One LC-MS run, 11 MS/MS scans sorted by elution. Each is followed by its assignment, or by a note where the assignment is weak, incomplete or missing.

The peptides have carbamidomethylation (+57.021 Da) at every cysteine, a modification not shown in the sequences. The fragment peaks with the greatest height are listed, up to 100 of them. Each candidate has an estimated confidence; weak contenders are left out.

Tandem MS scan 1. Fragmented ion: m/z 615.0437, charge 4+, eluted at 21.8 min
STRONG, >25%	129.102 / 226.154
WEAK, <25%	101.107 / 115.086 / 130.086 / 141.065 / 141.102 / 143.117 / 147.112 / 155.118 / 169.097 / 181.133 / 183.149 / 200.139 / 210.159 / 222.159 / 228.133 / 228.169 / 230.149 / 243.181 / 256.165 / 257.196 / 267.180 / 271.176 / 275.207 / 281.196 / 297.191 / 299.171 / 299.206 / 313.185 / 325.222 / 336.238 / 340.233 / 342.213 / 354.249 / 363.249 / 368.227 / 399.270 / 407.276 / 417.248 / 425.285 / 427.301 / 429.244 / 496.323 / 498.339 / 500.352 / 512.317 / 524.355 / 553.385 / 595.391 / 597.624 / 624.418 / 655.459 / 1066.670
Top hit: unidentified

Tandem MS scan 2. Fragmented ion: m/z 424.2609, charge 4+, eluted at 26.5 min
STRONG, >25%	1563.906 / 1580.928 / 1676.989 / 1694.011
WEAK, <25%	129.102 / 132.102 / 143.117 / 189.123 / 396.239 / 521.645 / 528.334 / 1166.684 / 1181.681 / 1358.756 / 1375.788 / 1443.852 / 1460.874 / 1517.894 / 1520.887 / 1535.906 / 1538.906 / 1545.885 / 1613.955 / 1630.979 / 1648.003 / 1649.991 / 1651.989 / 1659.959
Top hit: unknown

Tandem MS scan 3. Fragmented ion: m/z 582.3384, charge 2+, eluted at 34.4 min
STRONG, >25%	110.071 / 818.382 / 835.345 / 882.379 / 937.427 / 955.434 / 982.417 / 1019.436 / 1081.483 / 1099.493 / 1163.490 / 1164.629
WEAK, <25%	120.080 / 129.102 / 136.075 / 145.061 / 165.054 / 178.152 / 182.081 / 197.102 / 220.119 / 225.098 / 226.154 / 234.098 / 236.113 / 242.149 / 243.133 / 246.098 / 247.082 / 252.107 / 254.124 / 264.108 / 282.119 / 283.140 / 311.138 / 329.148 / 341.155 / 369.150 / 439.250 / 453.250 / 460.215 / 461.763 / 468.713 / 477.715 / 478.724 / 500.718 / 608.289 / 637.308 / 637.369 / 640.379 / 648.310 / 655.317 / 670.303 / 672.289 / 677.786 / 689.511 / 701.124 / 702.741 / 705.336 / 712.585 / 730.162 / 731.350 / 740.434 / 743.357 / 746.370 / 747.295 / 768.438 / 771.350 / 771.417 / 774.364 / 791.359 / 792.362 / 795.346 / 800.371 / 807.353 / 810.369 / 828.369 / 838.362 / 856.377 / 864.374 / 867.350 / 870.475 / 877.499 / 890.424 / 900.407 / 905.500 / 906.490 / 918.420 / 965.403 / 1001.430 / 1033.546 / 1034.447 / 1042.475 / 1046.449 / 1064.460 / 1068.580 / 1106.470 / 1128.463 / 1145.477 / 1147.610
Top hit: unidentified
A peptide near this m/z would explain some peaks: GSHSM[Oxidation]RYFY [z=2] - b2 145.061, y1 182.081, b3 282.119, y2 329.148, b4 369.150, y4 648.310, b6 672.289, y5 795.346, y6 882.379, b8 982.417, y7 1019.436, y8 1106.470

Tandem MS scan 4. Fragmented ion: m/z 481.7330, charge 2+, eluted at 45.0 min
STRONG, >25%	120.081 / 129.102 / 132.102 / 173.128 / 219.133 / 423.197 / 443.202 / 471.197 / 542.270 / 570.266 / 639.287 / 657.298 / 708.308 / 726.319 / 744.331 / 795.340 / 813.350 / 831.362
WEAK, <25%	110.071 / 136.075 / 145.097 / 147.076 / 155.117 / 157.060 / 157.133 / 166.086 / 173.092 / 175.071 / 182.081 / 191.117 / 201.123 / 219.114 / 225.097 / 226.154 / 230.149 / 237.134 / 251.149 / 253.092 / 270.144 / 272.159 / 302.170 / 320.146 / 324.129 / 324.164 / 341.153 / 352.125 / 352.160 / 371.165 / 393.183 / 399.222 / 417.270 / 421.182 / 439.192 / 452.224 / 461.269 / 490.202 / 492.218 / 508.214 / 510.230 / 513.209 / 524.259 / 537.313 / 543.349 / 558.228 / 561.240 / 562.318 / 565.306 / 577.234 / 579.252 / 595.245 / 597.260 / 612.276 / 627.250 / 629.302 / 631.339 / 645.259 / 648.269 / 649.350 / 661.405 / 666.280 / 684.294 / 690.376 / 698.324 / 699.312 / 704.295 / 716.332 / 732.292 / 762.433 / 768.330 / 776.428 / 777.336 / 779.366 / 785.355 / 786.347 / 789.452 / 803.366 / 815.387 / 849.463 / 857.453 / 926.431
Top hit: FADHVSSSL [very likely, 95%]
What each peak is:
Imm-H 110.071
Imm-F 120.081
y1 132.102
internal SS-28 147.076
internal SS-18 157.060
internal SS 175.071
a2 191.117
y2-18 201.123
b2 219.114
y2 219.133
internal DH-28 225.097
internal HV 237.134
internal DH 253.092
b6-18^2+ 320.146
internal ADH 324.129
internal HVS 324.164
internal DHV 352.160
internal ADHV 423.197
internal DHVS 439.192
a4 443.202
b4 471.197
a5 542.270
b5 570.266
a6 629.302
b6-18 639.287
b6 657.298
a7 716.332
b7-18 726.319
b7 744.331
a8 803.366
b8-18 813.350
y8 815.387
b8 831.362

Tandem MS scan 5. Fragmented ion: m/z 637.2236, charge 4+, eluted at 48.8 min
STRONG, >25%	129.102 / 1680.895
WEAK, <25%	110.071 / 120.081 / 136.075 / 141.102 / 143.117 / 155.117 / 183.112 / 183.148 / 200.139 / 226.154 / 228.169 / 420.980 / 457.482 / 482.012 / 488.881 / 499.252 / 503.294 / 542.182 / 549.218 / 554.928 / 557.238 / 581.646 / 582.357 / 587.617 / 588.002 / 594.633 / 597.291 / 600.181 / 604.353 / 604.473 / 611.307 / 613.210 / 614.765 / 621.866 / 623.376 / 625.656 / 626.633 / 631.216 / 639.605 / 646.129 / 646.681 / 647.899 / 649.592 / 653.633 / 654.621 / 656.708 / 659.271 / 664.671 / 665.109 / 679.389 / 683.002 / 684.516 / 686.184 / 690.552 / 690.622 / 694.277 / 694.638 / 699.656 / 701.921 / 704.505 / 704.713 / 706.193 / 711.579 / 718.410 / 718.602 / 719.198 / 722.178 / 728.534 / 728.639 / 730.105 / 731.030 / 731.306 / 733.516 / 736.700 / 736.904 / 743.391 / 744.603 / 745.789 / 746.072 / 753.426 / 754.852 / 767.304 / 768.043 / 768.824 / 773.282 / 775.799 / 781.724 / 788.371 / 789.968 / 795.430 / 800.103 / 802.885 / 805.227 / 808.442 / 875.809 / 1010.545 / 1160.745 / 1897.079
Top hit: no reliable match

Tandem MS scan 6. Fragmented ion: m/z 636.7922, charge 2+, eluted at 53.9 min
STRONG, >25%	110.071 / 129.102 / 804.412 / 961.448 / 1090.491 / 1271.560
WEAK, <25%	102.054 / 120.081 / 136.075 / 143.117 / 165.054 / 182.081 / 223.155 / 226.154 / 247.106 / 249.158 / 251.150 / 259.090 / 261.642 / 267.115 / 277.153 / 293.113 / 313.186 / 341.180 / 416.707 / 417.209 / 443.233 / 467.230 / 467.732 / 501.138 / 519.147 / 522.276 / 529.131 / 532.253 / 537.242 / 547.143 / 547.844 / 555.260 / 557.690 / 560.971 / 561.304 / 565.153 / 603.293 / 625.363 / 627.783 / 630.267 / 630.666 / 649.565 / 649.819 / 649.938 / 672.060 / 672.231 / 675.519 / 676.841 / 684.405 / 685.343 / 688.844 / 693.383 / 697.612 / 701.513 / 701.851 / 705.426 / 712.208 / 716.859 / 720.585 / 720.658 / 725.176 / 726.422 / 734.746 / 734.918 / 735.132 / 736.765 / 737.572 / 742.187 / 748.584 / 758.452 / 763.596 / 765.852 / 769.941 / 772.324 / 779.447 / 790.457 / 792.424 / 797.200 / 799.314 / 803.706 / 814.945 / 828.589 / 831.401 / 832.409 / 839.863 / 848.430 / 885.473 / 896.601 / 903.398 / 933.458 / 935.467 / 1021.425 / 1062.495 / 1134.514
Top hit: unassigned
A peptide near this m/z would explain some peaks: HLRDYFEEY [z=2] - y1 182.081, b2 251.150, b4 522.276, b5 685.343, b6 832.409, b7 961.448, y7 1021.425, b8 1090.491, y8 1134.514

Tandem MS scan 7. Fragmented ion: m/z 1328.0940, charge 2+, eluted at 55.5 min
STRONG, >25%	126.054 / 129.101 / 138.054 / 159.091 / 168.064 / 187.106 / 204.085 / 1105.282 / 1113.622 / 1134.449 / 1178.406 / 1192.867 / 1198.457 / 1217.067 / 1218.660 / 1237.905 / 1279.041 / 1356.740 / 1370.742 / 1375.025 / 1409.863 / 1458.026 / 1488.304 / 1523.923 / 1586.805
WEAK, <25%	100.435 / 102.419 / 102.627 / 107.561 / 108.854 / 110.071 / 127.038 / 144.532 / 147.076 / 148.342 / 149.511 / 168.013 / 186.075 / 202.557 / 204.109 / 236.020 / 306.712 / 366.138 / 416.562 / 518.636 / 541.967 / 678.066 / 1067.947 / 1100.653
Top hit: not identified

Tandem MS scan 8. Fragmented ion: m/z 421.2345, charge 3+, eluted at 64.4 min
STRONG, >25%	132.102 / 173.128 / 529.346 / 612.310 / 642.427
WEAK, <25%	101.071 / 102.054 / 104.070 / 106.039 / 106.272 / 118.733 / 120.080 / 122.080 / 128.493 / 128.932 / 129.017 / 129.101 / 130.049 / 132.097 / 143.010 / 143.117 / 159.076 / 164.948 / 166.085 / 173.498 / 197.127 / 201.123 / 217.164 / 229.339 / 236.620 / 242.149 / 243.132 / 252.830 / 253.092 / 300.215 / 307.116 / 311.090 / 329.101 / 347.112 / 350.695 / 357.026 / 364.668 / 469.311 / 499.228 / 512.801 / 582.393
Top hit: no confident match

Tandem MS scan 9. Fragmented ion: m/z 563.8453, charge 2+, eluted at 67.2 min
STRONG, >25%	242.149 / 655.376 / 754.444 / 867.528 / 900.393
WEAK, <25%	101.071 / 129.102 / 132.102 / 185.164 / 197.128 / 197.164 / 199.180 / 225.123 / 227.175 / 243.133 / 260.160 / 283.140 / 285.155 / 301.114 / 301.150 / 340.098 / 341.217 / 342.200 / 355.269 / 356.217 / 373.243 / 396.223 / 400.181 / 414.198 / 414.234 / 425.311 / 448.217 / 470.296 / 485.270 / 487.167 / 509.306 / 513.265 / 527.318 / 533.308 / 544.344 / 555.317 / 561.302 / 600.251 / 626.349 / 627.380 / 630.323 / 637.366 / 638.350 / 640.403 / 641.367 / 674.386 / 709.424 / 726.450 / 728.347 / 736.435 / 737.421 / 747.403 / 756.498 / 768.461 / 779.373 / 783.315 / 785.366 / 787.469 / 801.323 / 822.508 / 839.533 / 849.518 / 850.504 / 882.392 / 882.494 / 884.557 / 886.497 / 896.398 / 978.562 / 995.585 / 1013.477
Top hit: KLIDGQVIQL [near certain, 98%]
What each peak is:
Imm-Q 101.071
y1 132.102
internal LI-28 199.180
internal LI 227.175
y2-18 242.149
y2-17 243.133
y2 260.160
internal GQV 285.155
internal DGQ 301.114
internal QVI 341.217
internal LID 342.200
b3 355.269
y3-17 356.217
y3 373.243
internal DGQV 400.181
internal IDGQ 414.198
b4 470.296
b5-18 509.306
b5 527.318
a6 627.380
b6-18 637.366
b6-17 638.350
b6 655.376
a7 726.450
b7-18 736.435
b7-17 737.421
b7 754.444
a8 839.533
b8-18 849.518
b8-17 850.504
b8 867.528
b9-17 978.562
b9 995.585

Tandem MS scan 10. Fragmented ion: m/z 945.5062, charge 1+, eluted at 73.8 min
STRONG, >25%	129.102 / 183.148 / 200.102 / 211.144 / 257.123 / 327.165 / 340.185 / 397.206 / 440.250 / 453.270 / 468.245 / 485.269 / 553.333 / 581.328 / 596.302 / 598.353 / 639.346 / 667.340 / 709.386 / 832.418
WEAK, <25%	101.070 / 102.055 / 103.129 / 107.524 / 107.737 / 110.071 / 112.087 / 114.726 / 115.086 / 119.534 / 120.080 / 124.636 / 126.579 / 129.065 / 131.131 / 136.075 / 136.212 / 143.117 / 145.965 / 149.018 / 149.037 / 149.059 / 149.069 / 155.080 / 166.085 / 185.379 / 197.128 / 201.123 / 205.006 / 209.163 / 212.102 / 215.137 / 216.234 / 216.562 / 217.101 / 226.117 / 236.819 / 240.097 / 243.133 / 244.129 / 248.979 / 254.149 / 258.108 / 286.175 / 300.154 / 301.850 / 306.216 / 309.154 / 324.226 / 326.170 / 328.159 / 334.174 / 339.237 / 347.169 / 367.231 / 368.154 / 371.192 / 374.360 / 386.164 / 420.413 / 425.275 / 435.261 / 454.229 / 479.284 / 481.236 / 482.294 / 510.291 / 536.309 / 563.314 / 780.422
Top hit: LPLEGAQAF [very likely, 95%]
What each peak is:
Imm-Q 101.070
Imm-E 102.055
Imm-F 120.080
y1 166.085
a2 183.148
b2 211.144
internal EGA-18 240.097
internal GAQ 257.123
internal EGA 258.108
internal LEG 300.154
b3 324.226
internal GAQA 328.159
internal PLE 340.185
y3-18 347.169
internal LEGA 371.192
internal EGAQ 386.164
internal PLEG 397.206
a4 425.275
b4-18 435.261
b4 453.270
internal PLEGA 468.245
a5 482.294
b5 510.291
a6 553.333
b6-18 563.314
b6 581.328
internal PLEGAQ 596.302
b7 709.386
b8 780.422
y8 832.418

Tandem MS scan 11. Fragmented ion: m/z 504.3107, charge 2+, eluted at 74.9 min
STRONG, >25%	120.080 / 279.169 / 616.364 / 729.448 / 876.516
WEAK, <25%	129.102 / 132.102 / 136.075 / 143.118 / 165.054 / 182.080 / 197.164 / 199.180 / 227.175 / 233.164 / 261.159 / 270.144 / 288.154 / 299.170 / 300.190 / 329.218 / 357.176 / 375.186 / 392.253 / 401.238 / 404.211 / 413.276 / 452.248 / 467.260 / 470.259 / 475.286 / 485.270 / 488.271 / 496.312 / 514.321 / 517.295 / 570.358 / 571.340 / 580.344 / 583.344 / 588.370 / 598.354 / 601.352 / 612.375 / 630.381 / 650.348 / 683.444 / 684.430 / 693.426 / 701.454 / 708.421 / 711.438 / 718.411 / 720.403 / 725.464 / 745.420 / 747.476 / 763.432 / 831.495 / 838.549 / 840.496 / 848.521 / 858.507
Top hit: SLVKSTIFI [very likely, 90%]; KSTSVILFL [long shot, 5%]
What each peak is under the best match:
Imm-F 120.080
y1 132.102
y2-18 261.159
y2 279.169
b3 300.190
y3 392.253
y4-18 475.286
a6 588.370
b6-18 598.354
b6 616.364
a7 701.454
y6 708.421
b7-18 711.438
b7 729.448
a8 848.521
b8-18 858.507
b8 876.516

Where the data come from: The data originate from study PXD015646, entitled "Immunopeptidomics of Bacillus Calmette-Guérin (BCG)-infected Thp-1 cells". PMA-differentiated THP-1 cells infected with BCG-GFP; lysis, immunoprecipitation with W6/32 (HLA class I), acid elution, RP-HPLC cleanup into two pooled fractions (odd/even); nanoLC-MS/MS on Orbitrap Fusion Lumos, HCD, searched with no enzyme specificity. Sample details: organism: Homo sapiens infected with Mycobacterium bovis BCG; strain: THP-1; material: macrophage-like cells (PMA-differentiated); treatment: infection with BCG-GFP; extract: HLA class I-bound peptides (W6/32 immunoprecipitation); fraction: pooled even HPLC fractions. No protease digestion was performed before the peptides were measured. Analysis was carried out on Orbitrap Fusion Lumos.